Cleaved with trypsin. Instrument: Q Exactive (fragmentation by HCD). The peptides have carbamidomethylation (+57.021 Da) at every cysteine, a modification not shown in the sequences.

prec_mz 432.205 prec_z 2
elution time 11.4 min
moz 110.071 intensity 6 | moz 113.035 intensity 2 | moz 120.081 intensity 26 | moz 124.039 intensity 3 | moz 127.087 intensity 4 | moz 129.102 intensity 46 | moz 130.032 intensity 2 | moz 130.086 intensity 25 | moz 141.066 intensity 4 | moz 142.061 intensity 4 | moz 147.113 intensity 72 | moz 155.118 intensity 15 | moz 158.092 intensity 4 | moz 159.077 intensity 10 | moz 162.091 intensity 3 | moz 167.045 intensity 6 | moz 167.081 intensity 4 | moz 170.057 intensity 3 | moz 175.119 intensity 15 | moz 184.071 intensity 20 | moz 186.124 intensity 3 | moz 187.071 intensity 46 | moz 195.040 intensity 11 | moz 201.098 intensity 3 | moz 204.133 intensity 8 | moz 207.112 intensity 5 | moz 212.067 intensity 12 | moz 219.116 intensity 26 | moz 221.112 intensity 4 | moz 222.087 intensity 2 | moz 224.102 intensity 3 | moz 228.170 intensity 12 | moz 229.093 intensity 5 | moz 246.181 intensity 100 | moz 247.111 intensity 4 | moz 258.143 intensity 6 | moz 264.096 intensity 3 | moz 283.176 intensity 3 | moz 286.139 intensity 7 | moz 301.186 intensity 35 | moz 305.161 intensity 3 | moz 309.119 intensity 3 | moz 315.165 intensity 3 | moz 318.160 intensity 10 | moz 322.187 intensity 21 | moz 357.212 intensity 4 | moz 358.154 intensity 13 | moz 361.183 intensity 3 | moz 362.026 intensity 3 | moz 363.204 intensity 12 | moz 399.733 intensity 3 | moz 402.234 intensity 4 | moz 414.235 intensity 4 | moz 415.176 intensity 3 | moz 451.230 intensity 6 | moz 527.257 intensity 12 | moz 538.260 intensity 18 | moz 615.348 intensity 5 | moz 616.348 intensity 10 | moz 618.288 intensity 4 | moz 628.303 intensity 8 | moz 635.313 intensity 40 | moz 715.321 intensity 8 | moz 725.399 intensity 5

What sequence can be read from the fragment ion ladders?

The precursor at m/z 432.205, charge 2+, has a neutral mass of 862.395 Da.

y series from the C-terminal end, starting value H2O + H+ (19.018):
y1 175.119: +156.101 = R
y2 322.187: +147.068 = F
y3 451.230: +129.043 = E
y4 538.260: +87.030 = S
y5 635.313: +97.053 = P
The gap from the last y ion to the whole peptide (MH+) is 228.09, which corresponds to a gap (could be M + P, or N + N, in either order)

These steps get as far as [228.09 Da]PSEFR, leaving the gaps open.

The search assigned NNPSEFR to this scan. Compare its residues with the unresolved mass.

The gap of 228.09 is NN, calculated 228.086.
Whole peptide: calculated 862.393 Da, measured 862.395.

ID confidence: 99%
Peak annotations:
175.119	y1+
322.187	y2+
451.230	y3+
538.260	y4+
635.313	y5+
318.160	y5++
229.093	b2+
158.092	y1-NH3+
305.161	y2-NH3+
618.288	y5-NH3+
212.067	b2-NH3+
309.119	b3-NH3+
201.098	a2+
120.081	Imm-F